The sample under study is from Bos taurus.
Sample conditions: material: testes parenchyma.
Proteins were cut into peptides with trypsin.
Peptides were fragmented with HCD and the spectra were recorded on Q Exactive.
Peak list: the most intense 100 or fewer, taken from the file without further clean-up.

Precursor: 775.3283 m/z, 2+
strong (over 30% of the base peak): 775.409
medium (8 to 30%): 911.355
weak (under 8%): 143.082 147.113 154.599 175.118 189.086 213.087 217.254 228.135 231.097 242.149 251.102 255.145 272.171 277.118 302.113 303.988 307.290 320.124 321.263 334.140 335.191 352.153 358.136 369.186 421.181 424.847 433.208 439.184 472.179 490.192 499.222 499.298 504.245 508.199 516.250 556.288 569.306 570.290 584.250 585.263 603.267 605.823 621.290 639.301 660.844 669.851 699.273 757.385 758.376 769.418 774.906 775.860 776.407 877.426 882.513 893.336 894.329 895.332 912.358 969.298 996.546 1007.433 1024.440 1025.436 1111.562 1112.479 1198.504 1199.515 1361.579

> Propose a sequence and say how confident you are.
STYSSLPDDYNC[+57.0215]K
Posterior probability: 99%

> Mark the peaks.
- 147.11: y1
- 189.09: b2
- 334.14: b3-H2O
- 352.15: b3
- 421.18: y3
- 439.18: b4
- 508.20: b5-H2O
- 584.25: y4
- 621.29: b6-H2O
- 639.30: b6
- 699.27: y5
- 893.34: y7-H2O
- 911.36: y7
- 912.36: y7 13C
- 1007.43: y8-NH3
- 1024.44: y8
- 1025.44: y8 13C
- 1198.50: y10
- 1199.52: y10 13C
- 1361.58: y11

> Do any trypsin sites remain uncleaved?
None were missed.